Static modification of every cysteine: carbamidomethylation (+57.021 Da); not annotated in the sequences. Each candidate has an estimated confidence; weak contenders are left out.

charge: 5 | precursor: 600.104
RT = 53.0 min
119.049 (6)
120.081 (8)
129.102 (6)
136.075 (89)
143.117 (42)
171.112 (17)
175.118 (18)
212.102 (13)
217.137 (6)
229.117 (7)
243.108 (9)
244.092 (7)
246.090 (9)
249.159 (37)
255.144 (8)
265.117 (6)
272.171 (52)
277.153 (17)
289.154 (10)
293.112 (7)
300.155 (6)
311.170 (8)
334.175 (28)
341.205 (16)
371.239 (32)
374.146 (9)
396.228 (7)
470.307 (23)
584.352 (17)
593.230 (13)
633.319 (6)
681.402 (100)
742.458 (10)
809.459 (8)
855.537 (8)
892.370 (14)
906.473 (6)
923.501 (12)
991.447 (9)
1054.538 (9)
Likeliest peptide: AVYLGELPHDQDVVEYIMNQPNVVPR as its M+1 isotope [fairly confident]
Molecular formula: C134H207N35O41S | Matched intensity: 88% | Organism: Homo sapiens | Observed mass: 2995.484 Da (M+1 peak) | Residues the ladder does not order: A1-V2, L4-E6, L7-I17
Annotation:
- 175.118: y1 +R
- 272.171: y2 +P
- 371.239: y3 +V
- 470.307: y4 +V
- 584.352: y5 +N
- 681.402: y6 +P
- 341.205: y6(2+)
- 809.459: y7 +Q
- 923.501: y8 +N
- 1054.538: y9 +M
- 171.112: b2 +AV
- 334.175: b3 +Y
- 633.319: b6 +LGE
- 255.144: y2-17
- 906.473: y8-17
- 143.117: a2
- 212.102: int. PN
- 229.117: int. VE
- 243.108: int. NQ
- 244.092: int. DQ
- 246.090: int. MN
- 249.159: int. YL-28
- 265.117: int. EY-28
- 277.153: int. YL
- 293.112: int. EY
- 300.155: int. LGE
- 311.170: int. PNV
- 374.146: int. MNQ
- 593.230: int. PHDQD
- 136.075: immonium Y

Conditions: Sample from Homo sapiens. Digestion: trypsin. Method used for fragmentation: HCD.